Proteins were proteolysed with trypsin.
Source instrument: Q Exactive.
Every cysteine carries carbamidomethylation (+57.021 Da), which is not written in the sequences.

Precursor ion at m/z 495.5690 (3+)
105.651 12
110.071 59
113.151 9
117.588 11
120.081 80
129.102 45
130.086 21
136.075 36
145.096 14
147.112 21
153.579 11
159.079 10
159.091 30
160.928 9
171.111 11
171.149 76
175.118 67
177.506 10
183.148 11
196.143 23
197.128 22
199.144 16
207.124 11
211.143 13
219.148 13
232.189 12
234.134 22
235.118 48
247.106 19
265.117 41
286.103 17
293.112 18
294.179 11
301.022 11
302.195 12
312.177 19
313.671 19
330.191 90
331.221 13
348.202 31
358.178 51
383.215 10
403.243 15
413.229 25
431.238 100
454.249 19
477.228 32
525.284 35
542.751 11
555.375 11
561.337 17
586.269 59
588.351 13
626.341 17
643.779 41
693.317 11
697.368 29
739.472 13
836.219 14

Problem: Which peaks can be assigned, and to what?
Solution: 175.12 y1 +R, 331.22 y2 +R, 542.75 y8(2+), 586.27 y9(2+) +S, 643.78 y10(2+) +D, 693.32 y11(2+) +V, 199.14 b2 +VV, 171.15 a2, 120.08 F immonium

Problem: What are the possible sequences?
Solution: VVDSTMMFNERR [99%]